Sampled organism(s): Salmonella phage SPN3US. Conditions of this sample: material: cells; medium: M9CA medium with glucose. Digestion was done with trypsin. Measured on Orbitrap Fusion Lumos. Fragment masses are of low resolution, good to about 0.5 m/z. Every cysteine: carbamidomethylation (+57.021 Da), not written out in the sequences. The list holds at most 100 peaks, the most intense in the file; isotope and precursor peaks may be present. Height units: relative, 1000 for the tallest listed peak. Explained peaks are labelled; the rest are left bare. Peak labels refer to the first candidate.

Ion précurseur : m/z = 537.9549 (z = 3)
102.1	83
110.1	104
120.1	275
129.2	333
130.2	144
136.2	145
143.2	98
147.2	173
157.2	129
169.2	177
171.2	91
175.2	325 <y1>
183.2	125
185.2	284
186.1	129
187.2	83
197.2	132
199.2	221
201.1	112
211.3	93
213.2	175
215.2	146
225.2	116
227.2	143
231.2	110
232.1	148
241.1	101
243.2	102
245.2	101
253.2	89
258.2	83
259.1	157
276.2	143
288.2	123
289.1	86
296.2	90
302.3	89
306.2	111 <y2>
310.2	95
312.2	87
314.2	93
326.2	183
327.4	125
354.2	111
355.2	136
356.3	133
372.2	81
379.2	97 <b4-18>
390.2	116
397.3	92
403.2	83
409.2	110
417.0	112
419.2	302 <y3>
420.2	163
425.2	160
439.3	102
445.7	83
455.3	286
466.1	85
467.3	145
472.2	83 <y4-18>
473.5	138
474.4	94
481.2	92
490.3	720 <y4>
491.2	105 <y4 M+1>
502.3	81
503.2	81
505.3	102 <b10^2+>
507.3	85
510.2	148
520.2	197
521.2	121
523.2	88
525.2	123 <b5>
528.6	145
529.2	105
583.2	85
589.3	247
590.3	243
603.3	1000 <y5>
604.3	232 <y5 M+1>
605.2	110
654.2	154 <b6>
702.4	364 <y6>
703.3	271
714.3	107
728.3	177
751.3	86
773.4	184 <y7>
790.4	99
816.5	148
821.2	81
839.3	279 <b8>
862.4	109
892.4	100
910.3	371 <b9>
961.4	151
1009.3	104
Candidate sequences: {"TPTPQEGQAVLALMR": "high"}
Elemental formula: C69H118N20O22S; Monoisotopic mass: 1610.8450 Da; Precursor mass error: -1.3 ppm; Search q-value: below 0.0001; Source protein: Uncharacterized protein (SPN3US_0098, G5DEJ1); Species: Salmonella phage; Order taken from the database: T1-Q5, G7-Q8